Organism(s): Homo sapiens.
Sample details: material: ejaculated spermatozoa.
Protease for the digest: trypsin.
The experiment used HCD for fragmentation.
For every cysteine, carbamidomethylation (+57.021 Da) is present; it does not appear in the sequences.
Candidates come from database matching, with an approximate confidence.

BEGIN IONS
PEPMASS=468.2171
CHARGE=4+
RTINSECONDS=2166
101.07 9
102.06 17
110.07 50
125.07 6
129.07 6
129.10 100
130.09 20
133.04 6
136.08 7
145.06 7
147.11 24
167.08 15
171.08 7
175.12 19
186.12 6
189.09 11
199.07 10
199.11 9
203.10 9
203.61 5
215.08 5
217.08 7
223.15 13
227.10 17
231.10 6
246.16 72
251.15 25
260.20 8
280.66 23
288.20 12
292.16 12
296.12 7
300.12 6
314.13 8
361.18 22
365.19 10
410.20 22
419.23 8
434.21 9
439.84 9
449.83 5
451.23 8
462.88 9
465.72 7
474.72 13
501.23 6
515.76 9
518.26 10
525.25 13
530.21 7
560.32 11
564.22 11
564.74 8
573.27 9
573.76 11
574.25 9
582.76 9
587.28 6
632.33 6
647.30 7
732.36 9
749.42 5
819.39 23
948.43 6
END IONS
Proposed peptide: KYPESTDTESGDAKDAR - 99%
Modified residues: none | Intensity explained: 40% | Source protein: Cylicin-1 (CYLC1, P35663) | Organism: Homo sapiens
Fragment assignments: imm(E) (102.06); imm(Y) (136.08); y1 (175.12); y2 (246.16); y5(2+) (280.66); b2 (292.16); internal PES-H2O (296.12); internal PES (314.13); y3 (361.18); y8(2+) (410.20); y9-H2O(2+) (465.72); y9(2+) (474.72); b4-NH3 (501.23); b4 (518.26); y10(2+) (525.25); internal PESTD (530.21); y5 (560.32); y11-H2O(2+) (573.76); y11-NH3(2+) (574.25); y11(2+) (582.76); b5-H2O (587.28); y7 (732.36); y8 (819.39); y9 (948.43)